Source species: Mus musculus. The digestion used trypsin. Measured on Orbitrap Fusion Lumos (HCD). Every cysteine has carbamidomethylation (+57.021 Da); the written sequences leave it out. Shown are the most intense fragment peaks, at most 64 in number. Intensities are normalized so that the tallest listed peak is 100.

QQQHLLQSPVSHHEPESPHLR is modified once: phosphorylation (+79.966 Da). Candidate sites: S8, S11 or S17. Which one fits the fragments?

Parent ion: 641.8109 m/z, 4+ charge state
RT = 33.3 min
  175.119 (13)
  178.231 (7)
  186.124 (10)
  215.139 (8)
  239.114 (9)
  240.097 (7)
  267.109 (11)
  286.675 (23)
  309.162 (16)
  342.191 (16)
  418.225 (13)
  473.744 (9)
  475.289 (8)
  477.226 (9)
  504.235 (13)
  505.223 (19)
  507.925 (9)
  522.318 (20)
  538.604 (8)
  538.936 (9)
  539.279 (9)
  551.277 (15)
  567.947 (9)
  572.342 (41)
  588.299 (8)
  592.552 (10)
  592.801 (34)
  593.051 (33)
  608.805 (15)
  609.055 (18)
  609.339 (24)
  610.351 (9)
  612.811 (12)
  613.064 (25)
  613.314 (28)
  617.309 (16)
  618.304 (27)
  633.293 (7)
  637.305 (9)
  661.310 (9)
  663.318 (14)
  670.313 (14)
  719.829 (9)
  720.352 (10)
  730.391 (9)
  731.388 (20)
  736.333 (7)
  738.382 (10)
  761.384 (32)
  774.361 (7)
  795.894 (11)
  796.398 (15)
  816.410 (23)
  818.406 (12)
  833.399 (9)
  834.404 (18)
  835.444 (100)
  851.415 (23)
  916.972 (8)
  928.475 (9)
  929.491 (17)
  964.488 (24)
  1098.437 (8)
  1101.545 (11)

With the modification on S8 there is a fit to y13 3+ at 507.925, y11 2+ at 663.318 and y13 2+ at 761.384; with it on S11 there is not. The ions y13 2+ at 761.384, y7 at 835.444 and y8 at 964.488 fit S8 and not S17. The position is S8, as in QQQHLLQS(+79.97)PVSHHEPESPHLR.

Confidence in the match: 0.99
Fragment annotation:
175.119: y1
239.114: b2-H2O
240.097: b2-NH3
267.109: HE internal
309.162: b5-H2O 2+
418.225: y7 2+
473.744: y8-H2O 2+
504.235: b4-H2O
507.925: y13 3+
522.318: y4
551.277: y9 2+
618.304: b5-NH3
637.305: parent-H2O 4+
663.318: y11 2+
731.388: b6-NH3
761.384: y13 2+
795.894: y14-H3PO4 2+
796.398: y14-H3PO4 2+ 13C
816.410: b14-H3PO4 2+
835.444: y7
964.488: y8
1101.545: y9